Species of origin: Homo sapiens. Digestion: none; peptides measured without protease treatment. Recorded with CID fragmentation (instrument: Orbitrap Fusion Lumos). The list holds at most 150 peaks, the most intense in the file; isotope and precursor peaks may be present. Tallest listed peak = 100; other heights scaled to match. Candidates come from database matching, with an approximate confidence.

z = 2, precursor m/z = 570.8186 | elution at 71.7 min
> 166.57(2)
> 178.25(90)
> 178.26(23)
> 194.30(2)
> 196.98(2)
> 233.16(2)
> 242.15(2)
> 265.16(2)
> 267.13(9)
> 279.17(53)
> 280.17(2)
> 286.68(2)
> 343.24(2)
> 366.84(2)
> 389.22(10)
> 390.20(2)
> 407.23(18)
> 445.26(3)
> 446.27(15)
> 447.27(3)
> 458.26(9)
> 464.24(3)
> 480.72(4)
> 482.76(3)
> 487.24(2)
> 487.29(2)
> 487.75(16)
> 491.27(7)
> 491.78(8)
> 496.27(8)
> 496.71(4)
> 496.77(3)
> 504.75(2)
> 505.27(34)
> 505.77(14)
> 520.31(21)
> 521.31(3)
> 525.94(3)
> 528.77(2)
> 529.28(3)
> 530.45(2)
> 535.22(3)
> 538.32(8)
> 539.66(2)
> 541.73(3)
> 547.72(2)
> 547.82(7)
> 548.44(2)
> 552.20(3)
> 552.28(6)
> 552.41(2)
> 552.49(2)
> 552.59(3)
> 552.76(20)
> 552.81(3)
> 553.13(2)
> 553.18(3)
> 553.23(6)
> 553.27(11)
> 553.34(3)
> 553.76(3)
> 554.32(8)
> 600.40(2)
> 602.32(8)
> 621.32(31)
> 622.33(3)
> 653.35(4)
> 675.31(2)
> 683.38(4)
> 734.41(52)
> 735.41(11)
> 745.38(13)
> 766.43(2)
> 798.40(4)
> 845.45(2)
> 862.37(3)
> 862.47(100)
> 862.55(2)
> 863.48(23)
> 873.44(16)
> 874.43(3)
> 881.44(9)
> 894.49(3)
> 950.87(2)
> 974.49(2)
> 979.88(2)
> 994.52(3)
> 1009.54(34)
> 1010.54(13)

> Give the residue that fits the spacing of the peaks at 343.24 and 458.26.
That is a gap of 115.02, so it matches aspartate (D) (residue mass 115.03).

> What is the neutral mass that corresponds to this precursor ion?
1139.623 Da, i.e. (m/z − 1.00728) × 2.

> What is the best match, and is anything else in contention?
1. KTIDYIQFL	99%

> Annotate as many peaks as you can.
242.15	int(IQ)
279.17	y2
280.17	y2 isotope
343.24	b3
389.22	y3-H2O
390.20	y3-NH3
407.23	y3
458.26	b4
496.27	b8-H2O++
496.77	b8-H2O++ isotope
505.27	b8++
505.77	b8++ isotope
520.31	y4
521.31	y4 isotope
552.28	int(YIQF)
621.32	b5
622.33	b5 isotope
683.38	y5
734.41	b6
735.41	b6 isotope
798.40	y6
862.47	b7
863.48	b7 isotope
994.52	y8-H2O
1009.54	b8
1010.54	b8 isotope